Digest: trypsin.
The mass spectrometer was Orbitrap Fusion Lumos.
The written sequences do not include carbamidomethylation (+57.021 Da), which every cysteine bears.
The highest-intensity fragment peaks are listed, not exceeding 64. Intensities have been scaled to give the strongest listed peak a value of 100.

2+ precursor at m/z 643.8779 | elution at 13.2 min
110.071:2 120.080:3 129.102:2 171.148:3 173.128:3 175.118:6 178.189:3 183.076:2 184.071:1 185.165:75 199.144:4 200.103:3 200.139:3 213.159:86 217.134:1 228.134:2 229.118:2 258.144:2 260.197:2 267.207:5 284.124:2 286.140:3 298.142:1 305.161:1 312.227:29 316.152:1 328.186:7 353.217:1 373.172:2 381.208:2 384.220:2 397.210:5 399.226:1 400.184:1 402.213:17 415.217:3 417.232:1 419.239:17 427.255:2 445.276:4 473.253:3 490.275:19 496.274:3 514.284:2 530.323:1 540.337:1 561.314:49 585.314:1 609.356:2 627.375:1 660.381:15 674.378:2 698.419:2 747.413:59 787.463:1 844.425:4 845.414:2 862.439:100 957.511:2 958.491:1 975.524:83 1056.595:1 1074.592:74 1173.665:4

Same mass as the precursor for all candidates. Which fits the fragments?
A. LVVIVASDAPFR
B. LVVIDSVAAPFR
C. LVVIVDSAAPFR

B.

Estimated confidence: 0.99
Identified fragments: y1 +R = 175.118, y3 +PF = 419.239, y4 +A = 490.275, y5 +A = 561.314, y6 +V = 660.381, y7 +S = 747.413, y8 +D = 862.439, y9 +I = 975.524, y10 +V = 1074.592, y11 +V = 1173.665, b2 +LV = 213.159, b3 +V = 312.227, b5 +ID = 540.337, b6 +S = 627.375, y2-NH3 = 305.161, y3-NH3 = 402.213, y4-NH3 = 473.253, y8-H2O = 844.425, y8-NH3 = 845.414, y9-H2O = 957.511, y9-NH3 = 958.491, b6-H2O = 609.356, a2 = 185.165, int(VV-CO) = 171.148, int(VV) = 199.144, int(ID) = 229.118, int(SVA) = 258.144, int(VID) = 328.186, int(DSVA) = 373.172, int(VIDS) = 415.217, int(VVID) = 427.255, F immonium = 120.080